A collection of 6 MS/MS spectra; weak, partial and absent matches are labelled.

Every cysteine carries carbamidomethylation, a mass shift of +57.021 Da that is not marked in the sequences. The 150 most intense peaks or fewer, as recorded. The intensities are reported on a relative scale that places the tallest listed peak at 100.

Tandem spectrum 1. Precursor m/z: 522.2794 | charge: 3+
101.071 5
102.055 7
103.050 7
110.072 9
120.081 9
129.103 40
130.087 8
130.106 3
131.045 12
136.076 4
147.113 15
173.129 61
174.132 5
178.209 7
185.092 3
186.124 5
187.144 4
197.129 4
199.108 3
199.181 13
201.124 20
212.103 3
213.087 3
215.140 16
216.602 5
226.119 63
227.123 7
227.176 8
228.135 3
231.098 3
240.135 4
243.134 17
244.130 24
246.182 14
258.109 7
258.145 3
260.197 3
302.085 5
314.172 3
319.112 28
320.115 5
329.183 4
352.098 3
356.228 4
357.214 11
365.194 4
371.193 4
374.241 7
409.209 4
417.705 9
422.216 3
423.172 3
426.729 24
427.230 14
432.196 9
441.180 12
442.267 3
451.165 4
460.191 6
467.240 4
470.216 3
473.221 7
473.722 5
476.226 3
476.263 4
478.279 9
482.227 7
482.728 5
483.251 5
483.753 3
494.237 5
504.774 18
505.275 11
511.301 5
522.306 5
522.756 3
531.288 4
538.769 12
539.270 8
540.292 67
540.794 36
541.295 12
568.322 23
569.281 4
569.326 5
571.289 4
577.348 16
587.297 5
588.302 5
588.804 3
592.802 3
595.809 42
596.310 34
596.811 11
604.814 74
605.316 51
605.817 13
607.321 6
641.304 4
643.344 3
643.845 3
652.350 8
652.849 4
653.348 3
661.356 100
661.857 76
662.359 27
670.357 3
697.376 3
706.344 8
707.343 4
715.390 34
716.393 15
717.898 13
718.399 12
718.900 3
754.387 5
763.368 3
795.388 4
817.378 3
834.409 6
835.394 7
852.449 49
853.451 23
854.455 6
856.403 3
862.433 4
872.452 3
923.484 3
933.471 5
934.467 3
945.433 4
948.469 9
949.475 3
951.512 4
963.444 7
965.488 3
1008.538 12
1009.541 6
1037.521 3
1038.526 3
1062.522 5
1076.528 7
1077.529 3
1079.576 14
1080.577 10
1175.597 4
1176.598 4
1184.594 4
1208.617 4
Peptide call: [Acetyl]-SLLEAGVHFGHQVK picked at isotope +1
P(correct): 90%
Monoisotopic mass: 1562.8205 Da | Intensity explained: 64% | Backbone bonds with an ion: 13 of 13
Fragment annotation:
| m/z | ion |
|---|---|
| 101.071 | immonium Q |
| 102.055 | a(1)+ |
| 110.072 | immonium H |
| 120.081 | immonium F |
| 129.103 | y(1)-H2O+ |
| 130.087 | y(1)-NH3+ |
| 130.106 | y(1)-H2O+ 13C |
| 147.113 | y(1)+ |
| 199.181 | int LL-CO |
| 215.140 | a(2)+ |
| 227.176 | int LL |
| 228.135 | int QV |
| 243.134 | b(2)+ |
| 246.182 | y(2)+ |
| 258.109 | int EAG |
| 314.172 | int LEA |
| 356.228 | y(3)-H2O+ |
| 357.214 | y(3)-NH3+ |
| 365.194 | int HQV |
| 371.193 | int LEAG |
| 374.241 | y(3)+ |
| 422.216 | int GHQV |
| 426.729 | y(7)++ |
| 427.230 | y(7)++ 13C |
| 470.216 | int FGHQ |
| 476.263 | y(8)++ |
| 504.774 | y(9)++ |
| 505.275 | y(9)++ 13C |
| 511.301 | y(4)+ |
| 540.292 | y(10)++ |
| 540.794 | y(10)++ 13C |
| 541.295 | y(10)++ 13C2 |
| 568.322 | y(5)+ |
| 569.326 | y(5)+ 13C |
| 595.809 | b(11)++ |
| 596.310 | b(11)++ 13C |
| 596.811 | b(11)++ 13C2 |
| 604.814 | y(11)++ |
| 605.316 | y(11)++ 13C |
| 605.817 | y(11)++ 13C2 |
| 652.350 | y(12)-H2O++ |
| 652.849 | y(12)-H2O++ 13C |
| 653.348 | y(12)-H2O++ 13C2 |
| 661.356 | y(12)++ |
| 661.857 | y(12)++ 13C |
| 662.359 | y(12)++ 13C2 |
| 715.390 | y(6)+ |
| 716.393 | y(6)+ 13C |
| 717.898 | y(13)++ |
| 718.399 | y(13)++ 13C |
| 718.900 | y(13)++ 13C2 |
| 852.449 | y(7)+ |
| 853.451 | y(7)+ 13C |
| 854.455 | y(7)+ 13C2 |
| 951.512 | y(8)+ |
| 1008.538 | y(9)+ |
| 1009.541 | y(9)+ 13C |
| 1079.576 | y(10)+ |
| 1080.577 | y(10)+ 13C |
| 1208.617 | y(11)+ |

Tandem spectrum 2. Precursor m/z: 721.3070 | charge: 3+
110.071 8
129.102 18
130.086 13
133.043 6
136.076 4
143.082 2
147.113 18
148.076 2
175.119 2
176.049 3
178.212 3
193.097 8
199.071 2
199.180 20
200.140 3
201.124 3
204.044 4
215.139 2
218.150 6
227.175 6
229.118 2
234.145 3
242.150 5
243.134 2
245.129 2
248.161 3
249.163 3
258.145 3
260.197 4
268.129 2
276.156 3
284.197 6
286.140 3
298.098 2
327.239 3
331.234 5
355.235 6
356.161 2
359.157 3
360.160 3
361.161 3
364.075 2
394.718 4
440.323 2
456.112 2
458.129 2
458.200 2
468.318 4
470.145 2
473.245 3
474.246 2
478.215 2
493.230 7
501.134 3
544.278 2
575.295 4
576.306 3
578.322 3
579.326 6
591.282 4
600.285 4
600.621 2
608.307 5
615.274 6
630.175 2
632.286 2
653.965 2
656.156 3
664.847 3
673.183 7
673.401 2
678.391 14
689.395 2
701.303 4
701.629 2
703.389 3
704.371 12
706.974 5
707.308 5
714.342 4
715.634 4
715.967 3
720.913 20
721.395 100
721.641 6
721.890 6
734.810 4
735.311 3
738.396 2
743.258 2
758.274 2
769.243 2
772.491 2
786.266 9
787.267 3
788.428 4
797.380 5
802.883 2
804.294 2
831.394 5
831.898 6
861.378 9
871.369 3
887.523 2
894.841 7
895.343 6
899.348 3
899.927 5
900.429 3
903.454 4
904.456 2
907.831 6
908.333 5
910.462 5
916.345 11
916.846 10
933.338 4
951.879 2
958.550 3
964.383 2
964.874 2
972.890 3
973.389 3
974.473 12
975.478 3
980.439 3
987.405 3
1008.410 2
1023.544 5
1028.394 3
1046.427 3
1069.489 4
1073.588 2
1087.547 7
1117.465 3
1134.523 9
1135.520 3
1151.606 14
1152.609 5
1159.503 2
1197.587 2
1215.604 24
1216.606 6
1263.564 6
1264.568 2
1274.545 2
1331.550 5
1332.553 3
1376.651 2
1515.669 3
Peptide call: [Acetyl]-CCHGDLLECADDRADLAK picked at isotope +1
P(correct): 99%
Monoisotopic mass: 2159.9034 Da | Intensity explained: 20% | Backbone bonds with an ion: 12 of 17
Fragment annotation:
| m/z | ion |
|---|---|
| 110.071 | immonium H |
| 129.102 | y(1)-H2O+ |
| 130.086 | y(1)-NH3+ |
| 133.043 | immonium C(cam) |
| 147.113 | y(1)+ |
| 200.140 | y(2)-H2O+ |
| 201.124 | y(2)-NH3+ |
| 218.150 | y(2)+ |
| 286.140 | int GDL |
| 331.234 | y(3)+ |
| 394.718 | y(7)++ |
| 458.200 | int ADDR |
| 470.145 | int CHGD |
| 600.285 | y(16)+++ |
| 600.621 | y(16)+++ 13C |
| 632.286 | y(11)++ |
| 673.401 | y(6)+ |
| 788.428 | y(7)+ |
| 802.883 | y(14)++ |
| 831.394 | y(15)++ |
| 831.898 | y(15)++ 13C |
| 899.927 | y(16)++ |
| 900.429 | y(16)++ 13C |
| 903.454 | y(8)+ |
| 904.456 | y(8)+ 13C |
| 1134.523 | y(10)+ |
| 1135.520 | y(10)+ 13C |
| 1263.564 | y(11)+ |
| 1264.568 | y(11)+ 13C |
| 1376.651 | y(12)+ |

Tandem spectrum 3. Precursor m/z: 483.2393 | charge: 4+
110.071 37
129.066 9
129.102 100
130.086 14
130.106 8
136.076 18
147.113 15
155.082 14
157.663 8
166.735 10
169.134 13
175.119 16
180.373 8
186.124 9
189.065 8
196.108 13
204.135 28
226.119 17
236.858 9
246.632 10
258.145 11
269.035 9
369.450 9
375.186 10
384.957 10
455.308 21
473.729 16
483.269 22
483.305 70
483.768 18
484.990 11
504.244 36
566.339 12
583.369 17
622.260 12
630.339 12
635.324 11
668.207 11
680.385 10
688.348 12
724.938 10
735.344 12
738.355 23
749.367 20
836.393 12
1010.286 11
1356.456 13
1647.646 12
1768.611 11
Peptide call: unknown

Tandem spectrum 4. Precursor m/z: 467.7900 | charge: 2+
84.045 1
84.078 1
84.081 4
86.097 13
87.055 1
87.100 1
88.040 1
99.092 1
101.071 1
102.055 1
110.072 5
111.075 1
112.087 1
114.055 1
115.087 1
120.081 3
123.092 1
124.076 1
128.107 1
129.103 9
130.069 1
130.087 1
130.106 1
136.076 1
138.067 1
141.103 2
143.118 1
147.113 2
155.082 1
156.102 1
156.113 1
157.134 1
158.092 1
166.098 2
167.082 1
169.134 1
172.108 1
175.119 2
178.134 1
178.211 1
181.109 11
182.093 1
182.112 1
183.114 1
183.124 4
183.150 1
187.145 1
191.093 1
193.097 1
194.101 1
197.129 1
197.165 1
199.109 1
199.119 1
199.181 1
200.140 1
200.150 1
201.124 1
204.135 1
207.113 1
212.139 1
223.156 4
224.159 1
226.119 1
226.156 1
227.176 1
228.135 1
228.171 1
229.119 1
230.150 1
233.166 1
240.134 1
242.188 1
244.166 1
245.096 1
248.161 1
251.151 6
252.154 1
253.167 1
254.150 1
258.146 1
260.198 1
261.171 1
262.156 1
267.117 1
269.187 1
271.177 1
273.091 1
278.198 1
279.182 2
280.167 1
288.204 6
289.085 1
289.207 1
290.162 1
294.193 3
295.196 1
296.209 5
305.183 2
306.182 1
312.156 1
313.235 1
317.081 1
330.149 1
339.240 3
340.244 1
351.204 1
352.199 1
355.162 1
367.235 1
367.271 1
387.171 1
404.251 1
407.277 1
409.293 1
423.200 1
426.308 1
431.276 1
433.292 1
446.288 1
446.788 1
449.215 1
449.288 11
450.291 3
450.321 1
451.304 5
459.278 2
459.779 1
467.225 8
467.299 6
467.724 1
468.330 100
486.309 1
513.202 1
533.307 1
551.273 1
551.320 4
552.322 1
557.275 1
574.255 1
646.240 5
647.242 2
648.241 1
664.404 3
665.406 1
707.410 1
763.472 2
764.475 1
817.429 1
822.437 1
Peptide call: no confident match

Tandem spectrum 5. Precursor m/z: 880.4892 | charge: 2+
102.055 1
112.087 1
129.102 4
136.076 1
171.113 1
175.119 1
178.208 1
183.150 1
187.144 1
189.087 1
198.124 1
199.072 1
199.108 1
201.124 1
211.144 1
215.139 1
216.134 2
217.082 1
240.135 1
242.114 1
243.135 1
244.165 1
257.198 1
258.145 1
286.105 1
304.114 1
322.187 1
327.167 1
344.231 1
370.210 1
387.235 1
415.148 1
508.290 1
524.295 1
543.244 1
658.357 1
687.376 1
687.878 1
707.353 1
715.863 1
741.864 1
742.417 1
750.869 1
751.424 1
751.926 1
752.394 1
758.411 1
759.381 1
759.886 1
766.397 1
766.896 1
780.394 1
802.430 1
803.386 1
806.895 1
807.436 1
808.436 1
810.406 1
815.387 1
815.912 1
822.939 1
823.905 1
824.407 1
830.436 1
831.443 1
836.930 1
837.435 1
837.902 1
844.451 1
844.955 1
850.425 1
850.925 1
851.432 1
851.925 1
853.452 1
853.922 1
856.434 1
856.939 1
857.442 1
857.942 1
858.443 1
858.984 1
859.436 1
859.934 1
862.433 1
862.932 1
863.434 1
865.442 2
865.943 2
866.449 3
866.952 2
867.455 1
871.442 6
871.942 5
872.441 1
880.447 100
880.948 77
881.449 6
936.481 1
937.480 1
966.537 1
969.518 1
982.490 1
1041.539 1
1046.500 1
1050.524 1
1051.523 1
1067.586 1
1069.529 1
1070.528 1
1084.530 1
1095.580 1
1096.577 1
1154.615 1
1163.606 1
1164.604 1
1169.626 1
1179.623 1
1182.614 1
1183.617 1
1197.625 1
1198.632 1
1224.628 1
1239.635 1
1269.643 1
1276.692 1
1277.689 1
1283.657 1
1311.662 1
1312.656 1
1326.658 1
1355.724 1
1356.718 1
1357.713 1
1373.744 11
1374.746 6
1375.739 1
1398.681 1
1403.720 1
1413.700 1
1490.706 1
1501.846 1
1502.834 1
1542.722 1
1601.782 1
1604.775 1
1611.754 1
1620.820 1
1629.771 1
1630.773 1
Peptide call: [Acetyl]-SKKPLLNEGLESVFR picked at isotope +1
P(correct): 90%
Monoisotopic mass: 1757.9676 Da | Intensity explained: 10% | Backbone bonds with an ion: 10 of 14
Fragment annotation:
| m/z | ion |
|---|---|
| 102.055 | a(1)+ |
| 112.087 | immonium R-NH3 |
| 175.119 | y(1)+ |
| 240.135 | b(2)-H2O+ |
| 258.145 | b(2)+ |
| 322.187 | y(2)+ |
| 508.290 | y(4)+ |
| 687.376 | y(12)++ |
| 687.878 | y(12)++ 13C |
| 742.417 | y(13)-H2O++ |
| 751.424 | y(13)++ |
| 751.926 | y(13)++ 13C |
| 807.436 | y(7)+ |
| 808.436 | y(7)+ 13C |
| 936.481 | y(8)+ |
| 937.480 | y(8)+ 13C |
| 1050.524 | y(9)+ |
| 1051.523 | y(9)+ 13C |
| 1163.606 | y(10)+ |
| 1164.604 | y(10)+ 13C |
| 1276.692 | y(11)+ |
| 1277.689 | y(11)+ 13C |
| 1355.724 | y(12)-H2O+ |
| 1356.718 | y(12)-NH3+ |
| 1357.713 | y(12)-NH3+ 13C |
| 1373.744 | y(12)+ |
| 1374.746 | y(12)+ 13C |
| 1375.739 | y(12)+ 13C2 |
| 1501.846 | y(13)+ |
| 1502.834 | y(13)+ 13C |

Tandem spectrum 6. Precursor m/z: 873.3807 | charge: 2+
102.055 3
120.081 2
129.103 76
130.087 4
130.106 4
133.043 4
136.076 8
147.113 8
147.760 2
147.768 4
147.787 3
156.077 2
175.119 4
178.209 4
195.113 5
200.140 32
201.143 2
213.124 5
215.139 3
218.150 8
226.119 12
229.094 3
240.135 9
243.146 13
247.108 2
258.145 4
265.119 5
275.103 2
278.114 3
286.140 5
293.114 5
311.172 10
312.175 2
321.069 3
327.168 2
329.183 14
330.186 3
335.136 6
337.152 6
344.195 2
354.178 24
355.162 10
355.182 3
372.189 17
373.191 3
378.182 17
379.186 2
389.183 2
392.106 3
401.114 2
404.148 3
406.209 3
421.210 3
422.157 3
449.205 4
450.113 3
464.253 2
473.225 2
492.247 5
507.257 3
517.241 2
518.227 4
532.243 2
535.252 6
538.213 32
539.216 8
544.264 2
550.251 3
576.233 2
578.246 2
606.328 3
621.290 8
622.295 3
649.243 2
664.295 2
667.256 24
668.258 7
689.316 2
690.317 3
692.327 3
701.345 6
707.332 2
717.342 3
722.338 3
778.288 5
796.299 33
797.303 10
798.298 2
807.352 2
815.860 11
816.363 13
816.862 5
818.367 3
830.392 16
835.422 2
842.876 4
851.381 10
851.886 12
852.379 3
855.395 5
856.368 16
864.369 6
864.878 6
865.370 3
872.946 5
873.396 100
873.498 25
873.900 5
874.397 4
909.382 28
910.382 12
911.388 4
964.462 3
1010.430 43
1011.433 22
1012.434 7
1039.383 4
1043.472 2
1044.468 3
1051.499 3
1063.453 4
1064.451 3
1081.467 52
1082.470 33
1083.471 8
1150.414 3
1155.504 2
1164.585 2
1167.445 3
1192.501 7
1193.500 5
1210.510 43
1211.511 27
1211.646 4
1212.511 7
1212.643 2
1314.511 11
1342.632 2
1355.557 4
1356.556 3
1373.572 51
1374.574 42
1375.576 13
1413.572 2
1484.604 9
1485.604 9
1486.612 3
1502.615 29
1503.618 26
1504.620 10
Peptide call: [Acetyl]-AKEYEATLEECCAK picked at isotope +2
P(correct): 90%
Monoisotopic mass: 1742.7491 Da | Intensity explained: 63% | Backbone bonds with an ion: 13 of 13
Fragment annotation:
| m/z | ion |
|---|---|
| 102.055 | immonium E |
| 129.103 | y(1)-H2O+ |
| 130.087 | y(1)-NH3+ |
| 130.106 | y(1)-H2O+ 13C |
| 133.043 | immonium C(cam) |
| 136.076 | immonium Y |
| 147.113 | y(1)+ |
| 200.140 | y(2)-H2O+ |
| 201.143 | y(2)-H2O+ 13C |
| 215.139 | int TL |
| 218.150 | y(2)+ |
| 240.135 | int KE-H2O |
| 258.145 | int KE |
| 265.119 | int EY-CO |
| 275.103 | int EY-H2O |
| 293.114 | int EY |
| 321.069 | int CC |
| 378.182 | y(3)+ |
| 379.186 | y(3)+ 13C |
| 392.106 | int CCA |
| 404.148 | int EYE-H2O |
| 421.210 | int KEY |
| 422.157 | int EYE |
| 450.113 | int ECC |
| 473.225 | int TLEE |
| 538.213 | y(4)+ |
| 539.216 | y(4)+ 13C |
| 550.251 | int KEYE |
| 649.243 | y(5)-H2O+ |
| 667.256 | y(5)+ |
| 668.258 | y(5)+ 13C |
| 778.288 | y(6)-H2O+ |
| 796.299 | y(6)+ |
| 797.303 | y(6)+ 13C |
| 798.298 | y(6)+ 13C2 |
| 807.352 | y(13)-NH3++ |
| 815.860 | y(13)++ |
| 816.363 | y(13)++ 13C |
| 816.862 | y(13)++ 13C2 |
| 909.382 | y(7)+ |
| 910.382 | y(7)+ 13C |
| 911.388 | y(7)+ 13C2 |
| 1010.430 | y(8)+ |
| 1011.433 | y(8)+ 13C |
| 1012.434 | y(8)+ 13C2 |
| 1063.453 | y(9)-H2O+ |
| 1064.451 | y(9)-H2O+ 13C |
| 1081.467 | y(9)+ |
| 1082.470 | y(9)+ 13C |
| 1083.471 | y(9)+ 13C2 |
| 1192.501 | y(10)-H2O+ |
| 1193.500 | y(10)-H2O+ 13C |
| 1210.510 | y(10)+ |
| 1211.511 | y(10)+ 13C |
| 1212.511 | y(10)+ 13C2 |
| 1355.557 | y(11)-H2O+ |
| 1356.556 | y(11)-H2O+ 13C |
| 1373.572 | y(11)+ |
| 1374.574 | y(11)+ 13C |
| 1375.576 | y(11)+ 13C2 |
| 1484.604 | y(12)-H2O+ |
| 1485.604 | y(12)-H2O+ 13C |
| 1486.612 | y(12)-H2O+ 13C2 |
| 1502.615 | y(12)+ |
| 1503.618 | y(12)+ 13C |
| 1504.620 | y(12)+ 13C2 |

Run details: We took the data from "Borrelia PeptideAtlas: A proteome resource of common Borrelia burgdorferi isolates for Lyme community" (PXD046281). The sample analysed here came from Borreliella burgdorferi. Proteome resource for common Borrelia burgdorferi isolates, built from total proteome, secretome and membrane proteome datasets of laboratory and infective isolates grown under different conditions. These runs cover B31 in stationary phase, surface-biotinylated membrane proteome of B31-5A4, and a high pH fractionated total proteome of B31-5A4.